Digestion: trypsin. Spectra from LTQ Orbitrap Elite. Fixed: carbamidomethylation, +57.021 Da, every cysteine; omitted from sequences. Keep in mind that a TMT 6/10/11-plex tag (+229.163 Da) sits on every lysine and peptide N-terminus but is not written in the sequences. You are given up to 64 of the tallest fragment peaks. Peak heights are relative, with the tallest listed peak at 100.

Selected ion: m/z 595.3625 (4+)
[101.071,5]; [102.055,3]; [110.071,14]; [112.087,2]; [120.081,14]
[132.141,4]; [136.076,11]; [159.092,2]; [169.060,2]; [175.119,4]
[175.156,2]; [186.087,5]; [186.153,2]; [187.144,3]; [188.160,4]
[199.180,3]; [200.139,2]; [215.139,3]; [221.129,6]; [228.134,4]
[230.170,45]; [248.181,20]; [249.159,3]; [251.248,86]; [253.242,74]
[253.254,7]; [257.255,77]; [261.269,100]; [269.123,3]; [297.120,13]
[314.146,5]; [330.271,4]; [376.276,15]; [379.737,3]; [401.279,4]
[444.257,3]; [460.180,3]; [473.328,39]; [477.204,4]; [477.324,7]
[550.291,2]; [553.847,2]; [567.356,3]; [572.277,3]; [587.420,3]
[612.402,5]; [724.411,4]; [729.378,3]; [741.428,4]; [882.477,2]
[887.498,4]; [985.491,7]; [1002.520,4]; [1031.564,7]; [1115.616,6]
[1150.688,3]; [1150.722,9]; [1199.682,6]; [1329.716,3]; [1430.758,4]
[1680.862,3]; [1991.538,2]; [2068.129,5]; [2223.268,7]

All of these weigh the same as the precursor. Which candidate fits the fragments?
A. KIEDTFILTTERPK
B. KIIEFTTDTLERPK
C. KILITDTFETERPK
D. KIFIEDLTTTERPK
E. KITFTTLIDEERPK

E, which is KITFTTLIDEERPK. b and y ions matched in the spectrum: 4 for A, 4 for B, 4 for C, 4 for D and 9 for E.

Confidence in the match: 99%
Annotation: immonium E (102.06), immonium R-NH3 (112.09), immonium F (120.08), cleaved tag (230.17), y1+ (376.28), y4++ (379.74), b3++ (401.28), y5++ (444.26), y2+ (473.33), b6-NH3++ (567.36), b1+ (587.42), y3-NH3+ (612.40), y4-NH3+ (741.43), y5+ (887.50), y6-NH3+ (985.49), y6+ (1002.52), y7+ (1115.62), b6+ (1150.72)